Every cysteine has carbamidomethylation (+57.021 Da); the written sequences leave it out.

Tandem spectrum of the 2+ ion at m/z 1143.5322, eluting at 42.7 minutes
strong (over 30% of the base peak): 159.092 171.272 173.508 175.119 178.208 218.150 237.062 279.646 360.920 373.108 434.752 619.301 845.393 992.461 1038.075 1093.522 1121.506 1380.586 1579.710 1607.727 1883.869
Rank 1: RFWEPEFEGSDLNFAGWAK - 0.90
Modifications: none
Elemental formula: C108H144N26O30
Calculated monoisotopic mass: 2285.0542 Da
Mass error: -1.9 ppm
Explained intensity: 57%
Source protein: Predicted NADH:flavin oxidoreductase/NADH oxidase (Fjoh_3385, A5FEG6)
Species: Flavobacterium johnsoniae
Neutral mass: 2285.050 Da
Explained peaks:
159.09,W immonium
218.15,y2
619.30,b4
845.39,b6
992.46,b7
1121.51,b8
1380.59,b11
1579.71,a13
1607.73,b13

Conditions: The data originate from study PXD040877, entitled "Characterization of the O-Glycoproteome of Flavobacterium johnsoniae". The origin of the sample is Flavobacterium johnsoniae UW101. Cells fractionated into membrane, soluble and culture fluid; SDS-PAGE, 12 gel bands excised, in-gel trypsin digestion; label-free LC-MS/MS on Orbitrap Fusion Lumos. Experimental condition: strain: UW101; extract: SDS-PAGE gel bands, trypsin digest. Enzyme: trypsin. The instrument in this experiment was Orbitrap Fusion Lumos.